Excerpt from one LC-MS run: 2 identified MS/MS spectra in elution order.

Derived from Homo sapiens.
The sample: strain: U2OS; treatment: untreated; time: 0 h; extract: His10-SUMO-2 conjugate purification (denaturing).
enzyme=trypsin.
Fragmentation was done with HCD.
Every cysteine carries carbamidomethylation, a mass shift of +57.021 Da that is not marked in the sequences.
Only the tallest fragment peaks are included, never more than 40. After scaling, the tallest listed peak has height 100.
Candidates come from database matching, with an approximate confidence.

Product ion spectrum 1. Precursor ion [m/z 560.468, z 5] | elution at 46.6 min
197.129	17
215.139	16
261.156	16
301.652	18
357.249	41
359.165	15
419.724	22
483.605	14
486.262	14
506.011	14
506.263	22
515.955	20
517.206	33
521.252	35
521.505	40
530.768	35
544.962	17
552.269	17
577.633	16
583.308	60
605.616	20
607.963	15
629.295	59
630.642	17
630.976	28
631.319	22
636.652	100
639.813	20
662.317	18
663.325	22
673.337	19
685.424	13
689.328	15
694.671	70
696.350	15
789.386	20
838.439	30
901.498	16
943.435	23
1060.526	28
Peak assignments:
1060.526 y9
530.768 y9(2+)
605.616 y15(3+)
943.435 y16(2+) +A
629.295 y16(3+)
662.317 y17(3+) +V
694.671 y18(3+) +P
517.206 b4
Proposed sequence: LNECISPVANEM[Oxidation]NHLPAHSHDLQR (good, 90%)
Theoretical neutral mass: 2797.3024 Da | Taxon: Homo sapiens | Neutral mass: 2797.304 Da

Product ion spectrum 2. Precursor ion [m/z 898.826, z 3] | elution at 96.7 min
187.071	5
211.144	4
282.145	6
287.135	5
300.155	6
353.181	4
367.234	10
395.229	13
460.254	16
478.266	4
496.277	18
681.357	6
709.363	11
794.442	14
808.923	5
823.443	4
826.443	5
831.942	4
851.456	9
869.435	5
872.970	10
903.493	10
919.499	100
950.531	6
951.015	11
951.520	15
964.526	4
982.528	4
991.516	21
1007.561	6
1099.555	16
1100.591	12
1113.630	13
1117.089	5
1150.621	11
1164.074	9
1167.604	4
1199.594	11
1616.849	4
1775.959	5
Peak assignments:
709.363 y6
919.499 y8 +PL
460.254 y8(2+)
1616.849 y15
808.923 y15(2+)
872.970 y16(2+) +K
951.015 y18(2+) +GV
1007.561 y19(2+) +L
1150.621 y22(2+) +TGQ
282.145 b3 +[Gln->pyro-Glu]-QVA
395.229 b4 +I
496.277 b5 +T
681.357 b7 +GQ
794.442 b8 +L
851.456 b9 +G
950.531 b10 +V
831.942 b17(2+)
1775.959 b18 +I
478.266 b5-H2O
367.234 a4
211.144 internal IP
287.135 internal TGQ
951.520 y18(2+) 13C
Proposed sequence: [Gln->pyro-Glu]-QVAITGQLGVKPQTGNSIPLTATNFR (good, 90%)
Theoretical neutral mass: 2693.4501 Da | Taxon: Homo sapiens | Neutral mass: 2693.456 Da